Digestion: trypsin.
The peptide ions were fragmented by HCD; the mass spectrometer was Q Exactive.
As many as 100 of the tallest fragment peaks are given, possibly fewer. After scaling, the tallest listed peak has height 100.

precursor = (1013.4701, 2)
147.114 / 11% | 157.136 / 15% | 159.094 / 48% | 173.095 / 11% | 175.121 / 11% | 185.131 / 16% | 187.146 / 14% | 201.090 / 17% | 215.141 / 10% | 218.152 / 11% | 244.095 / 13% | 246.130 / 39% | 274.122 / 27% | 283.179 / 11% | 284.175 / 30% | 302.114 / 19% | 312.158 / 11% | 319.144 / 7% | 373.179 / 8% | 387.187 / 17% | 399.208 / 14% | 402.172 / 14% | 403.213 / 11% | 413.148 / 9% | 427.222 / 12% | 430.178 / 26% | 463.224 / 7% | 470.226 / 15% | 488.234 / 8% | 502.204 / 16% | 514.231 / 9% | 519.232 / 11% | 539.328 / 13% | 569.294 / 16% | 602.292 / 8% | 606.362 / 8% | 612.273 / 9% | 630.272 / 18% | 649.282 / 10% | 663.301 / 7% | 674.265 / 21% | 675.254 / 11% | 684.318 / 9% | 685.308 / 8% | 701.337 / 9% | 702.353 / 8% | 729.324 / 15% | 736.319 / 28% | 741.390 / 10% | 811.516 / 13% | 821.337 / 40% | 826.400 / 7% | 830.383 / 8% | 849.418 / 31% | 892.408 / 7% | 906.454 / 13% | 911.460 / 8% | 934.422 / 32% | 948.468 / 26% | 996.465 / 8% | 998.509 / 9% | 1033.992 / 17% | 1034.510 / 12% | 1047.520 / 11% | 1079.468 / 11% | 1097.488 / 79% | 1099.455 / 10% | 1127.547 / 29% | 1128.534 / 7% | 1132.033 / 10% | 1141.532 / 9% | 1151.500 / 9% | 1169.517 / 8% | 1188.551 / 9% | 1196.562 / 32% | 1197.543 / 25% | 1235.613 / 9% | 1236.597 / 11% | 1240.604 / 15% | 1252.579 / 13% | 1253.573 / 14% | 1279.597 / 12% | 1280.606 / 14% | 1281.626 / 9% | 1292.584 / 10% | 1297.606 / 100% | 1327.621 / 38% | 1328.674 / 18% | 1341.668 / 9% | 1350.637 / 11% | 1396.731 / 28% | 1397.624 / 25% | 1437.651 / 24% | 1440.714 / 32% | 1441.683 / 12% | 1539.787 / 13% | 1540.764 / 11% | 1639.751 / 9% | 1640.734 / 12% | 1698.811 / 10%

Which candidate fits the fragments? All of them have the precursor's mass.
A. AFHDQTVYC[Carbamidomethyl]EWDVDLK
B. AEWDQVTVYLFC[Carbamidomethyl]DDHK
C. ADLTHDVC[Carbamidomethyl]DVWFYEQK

B.

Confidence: very high, 99%
Identified fragments:
| m/z | ion |
|---|---|
| 147.114 | y1 |
| 159.094 | imm. W |
| 173.095 | a2 |
| 201.090 | b2 |
| 284.175 | y2 |
| 399.208 | y3 |
| 430.178 | internal-WDQ |
| 502.204 | b4 |
| 514.231 | y4 |
| 630.272 | b5 |
| 674.265 | y5 |
| 701.337 | a6 |
| 729.324 | b6 |
| 821.337 | y6 |
| 830.383 | b7 |
| 934.422 | y7 |
| 1079.468 | y8-18 |
| 1097.488 | y8 |
| 1188.551 | b10-17 |
| 1196.562 | y9 |
| 1279.597 | y10-18 |
| 1280.606 | y10-18 M+1 |
| 1297.606 | y10 |
| 1639.751 | y13 |